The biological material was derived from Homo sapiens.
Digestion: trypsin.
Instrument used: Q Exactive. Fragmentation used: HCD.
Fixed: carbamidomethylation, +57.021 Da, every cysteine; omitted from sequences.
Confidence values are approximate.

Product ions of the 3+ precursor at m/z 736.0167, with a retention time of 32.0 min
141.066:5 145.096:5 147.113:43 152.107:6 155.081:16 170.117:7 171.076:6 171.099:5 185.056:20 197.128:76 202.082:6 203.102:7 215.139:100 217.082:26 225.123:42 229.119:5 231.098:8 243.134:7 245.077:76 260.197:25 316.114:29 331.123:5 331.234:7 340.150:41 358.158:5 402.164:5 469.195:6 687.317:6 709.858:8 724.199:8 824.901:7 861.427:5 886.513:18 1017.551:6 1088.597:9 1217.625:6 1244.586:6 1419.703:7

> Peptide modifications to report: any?
No.

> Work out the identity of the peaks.
147.113 (y_1) | 202.082 (SN internal) | 203.102 (TE-CO internal) | 215.139 (a_2) | 217.082 (ES internal) | 225.123 (b_2-H2O) | 229.119 (LD internal) | 231.098 (TE internal) | 243.134 (b_2) | 245.077 (DE internal) | 260.197 (y_2) | 316.114 (DEA internal) | 331.123 (ESN internal) | 331.234 (y_3) | 340.150 (b_3-H2O) | 358.158 (b_3) | 402.164 (SNEA internal) | 469.195 (b_4-H2O) | 709.858 (y_13 2+) | 824.901 (y_15 2+) | 886.513 (y_8) | 1017.551 (y_9) | 1088.597 (y_10) | 1217.625 (y_11)

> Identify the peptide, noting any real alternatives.
  ELDEATESNEAMGREVNALK (0.99)

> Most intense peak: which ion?
m/z 215.139 is labelled a_2, which refers to the first 2 residues (EL), charge 1+, minus CO.

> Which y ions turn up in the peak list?
y1, y2, y3, y8, y9, y10, y11, y13 and y15.

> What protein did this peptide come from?
Myosin-11 (MYH11, P35749), residues 1906 to 1925.